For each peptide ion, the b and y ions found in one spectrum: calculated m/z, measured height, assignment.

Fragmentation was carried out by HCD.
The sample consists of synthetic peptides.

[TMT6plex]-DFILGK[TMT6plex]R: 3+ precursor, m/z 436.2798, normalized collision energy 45
175.119 41 y(1)
295.203 2 y(3)²⁺
345.197 100 b(1)
351.745 4 y(4)²⁺
408.287 3 y(5)²⁺
481.821 9 y(6)²⁺
492.266 71 b(2)
589.398 3 y(3)
605.350 24 b(3)
702.482 4 y(4)
718.434 5 b(4)
775.455 3 b(5)
815.566 1 y(5)

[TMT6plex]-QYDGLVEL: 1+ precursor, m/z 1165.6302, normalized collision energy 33
358.229 53 b(1)
521.292 22 b(2)
636.319 100 b(3)
693.341 45 b(4)
806.425 82 b(5)
905.493 46 b(6)
1034.536 30 b(7)

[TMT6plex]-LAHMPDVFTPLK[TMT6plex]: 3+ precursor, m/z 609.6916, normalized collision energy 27
276.179 4 b(3)²⁺
293.710 29 y(3)²⁺
341.699 7 b(4)²⁺
344.234 11 y(4)²⁺
376.276 10 y(1)
414.291 1 b(2)
447.739 28 b(6)²⁺
489.360 6 y(2)
497.273 50 b(7)²⁺
551.350 15 b(3)
570.807 46 b(8)²⁺
573.342 13 y(8)²⁺
586.413 100 y(3)
621.331 38 b(9)²⁺
638.862 3 y(9)²⁺
669.858 1 b(10)²⁺
682.391 30 b(4)
687.460 27 y(4)
726.400 1 b(11)²⁺
834.529 17 y(5)
894.471 2 b(6)
933.597 3 y(6)
993.539 4 b(7)
1140.607 3 b(8)
1145.677 3 y(8)
1241.655 2 b(9)

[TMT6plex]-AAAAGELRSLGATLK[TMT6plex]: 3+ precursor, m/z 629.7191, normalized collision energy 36
301.207 23 b(1)
372.244 14 b(2)
376.276 59 y(1)
443.282 11 b(3)
485.288 15 b(8)²⁺
489.360 19 y(2)
514.319 15 b(4)
528.804 4 b(9)²⁺
571.340 15 b(5)
590.407 16 y(3)
594.387 100 y(9)²⁺
661.445 9 y(4)
687.419 5 y(11)²⁺
699.899 4 b(13)²⁺
700.383 57 b(6)
718.466 28 y(5)
722.938 5 y(12)²⁺
756.441 6 b(14)²⁺
758.456 11 y(13)²⁺
793.975 27 y(14)²⁺
813.467 7 b(7)
831.550 7 y(6)
918.582 13 y(7)